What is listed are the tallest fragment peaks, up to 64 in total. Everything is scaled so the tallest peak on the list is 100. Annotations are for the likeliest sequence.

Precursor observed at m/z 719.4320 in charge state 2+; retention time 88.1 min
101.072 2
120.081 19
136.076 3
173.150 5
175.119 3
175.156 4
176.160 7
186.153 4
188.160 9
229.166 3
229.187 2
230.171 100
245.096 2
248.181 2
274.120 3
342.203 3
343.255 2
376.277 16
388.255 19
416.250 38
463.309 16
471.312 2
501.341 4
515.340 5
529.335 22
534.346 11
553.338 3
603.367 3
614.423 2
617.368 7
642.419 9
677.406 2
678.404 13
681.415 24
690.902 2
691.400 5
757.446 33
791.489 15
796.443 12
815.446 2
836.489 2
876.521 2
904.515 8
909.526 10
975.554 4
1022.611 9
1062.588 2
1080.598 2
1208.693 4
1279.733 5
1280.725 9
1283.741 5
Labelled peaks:
376.277: y1
463.309: y2
534.346: y3
681.415: y4
796.443: y5
909.526: y6
1022.611: y7
416.250: b1
529.335: b2
642.419: b3
757.446: b4
904.515: b5
975.554: b6
1062.588: b7
388.255: a1
501.341: a2
614.423: a3
876.521: a5
342.203: internal LLD
120.081: imm. F
230.171: cleaved tag
Possible peptides:
1) [TMT6plex]-WLLDFASK[TMT6plex] (confident, 99%)
Modifications: a TMT 6/10/11-plex tag on the N-terminus and a TMT 6/10/11-plex tag on K8
Chemical formula: C64[13C]8H110N12[15N]2O16
Theoretical neutral mass: 1436.8433 Da
Precursor error: +4.3 ppm
Backbone bonds with an ion: 7 of 7
Protein match: Long-chain-fatty-acid--CoA ligase 1 (Acsl1, P41216)
Location: 389-396

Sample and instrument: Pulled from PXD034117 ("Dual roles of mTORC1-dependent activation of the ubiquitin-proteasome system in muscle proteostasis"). Material from Mus musculus was analysed. Proteins were cut into peptides with trypsin. Data acquired on Q Exactive HF.